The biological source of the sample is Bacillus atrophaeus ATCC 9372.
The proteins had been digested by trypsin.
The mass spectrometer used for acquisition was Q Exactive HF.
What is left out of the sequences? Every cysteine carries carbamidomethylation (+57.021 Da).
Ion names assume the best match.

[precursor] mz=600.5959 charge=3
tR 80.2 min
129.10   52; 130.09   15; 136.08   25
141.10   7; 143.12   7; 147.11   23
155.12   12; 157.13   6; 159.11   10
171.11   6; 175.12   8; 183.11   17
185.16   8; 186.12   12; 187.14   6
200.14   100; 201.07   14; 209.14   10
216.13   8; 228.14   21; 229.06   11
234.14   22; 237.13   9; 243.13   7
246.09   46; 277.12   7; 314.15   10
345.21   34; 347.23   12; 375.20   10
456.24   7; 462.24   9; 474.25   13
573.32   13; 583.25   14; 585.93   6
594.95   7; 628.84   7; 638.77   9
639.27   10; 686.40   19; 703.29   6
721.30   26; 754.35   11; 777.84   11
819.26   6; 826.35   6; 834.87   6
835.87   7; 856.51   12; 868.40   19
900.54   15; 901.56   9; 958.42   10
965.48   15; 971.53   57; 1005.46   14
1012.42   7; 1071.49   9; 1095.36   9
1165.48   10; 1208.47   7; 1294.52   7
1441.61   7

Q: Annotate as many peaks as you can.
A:
m/z 147.11: y(1)
m/z 234.14: y(2)
m/z 347.23: y(3)
m/z 754.35: y(6)
m/z 868.40: y(7)
m/z 1005.46: y(8)
m/z 1165.48: y(9)
m/z 583.25: y(9)^2
m/z 1294.52: y(10)
m/z 1441.61: y(11)
m/z 721.30: y(11)^2
m/z 777.84: y(12)^2
m/z 834.87: y(13)^2
m/z 246.09: b(2)
m/z 129.10: y(1)-H2O
m/z 130.09: y(1)-NH3
m/z 216.13: y(2)-H2O
m/z 638.77: y(10)-H2O^2
m/z 639.27: y(10)-NH3^2
m/z 826.35: y(13)-NH3^2
m/z 229.06: b(2)-NH3
m/z 375.20: int(NIF)
m/z 136.08: Imm-Y

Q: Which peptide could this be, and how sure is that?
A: MNIFECHNYEDLSK
Match probability: 99%

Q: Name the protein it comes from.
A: Glucosamine-6-phosphate deaminase (nagB, A0ABM5M1L5), residues 1 to 14.

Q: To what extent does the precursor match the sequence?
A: Against the calculated m/z of 600.5958, the error is +0.2 ppm.

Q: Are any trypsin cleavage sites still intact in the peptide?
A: No.

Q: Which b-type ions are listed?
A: b2.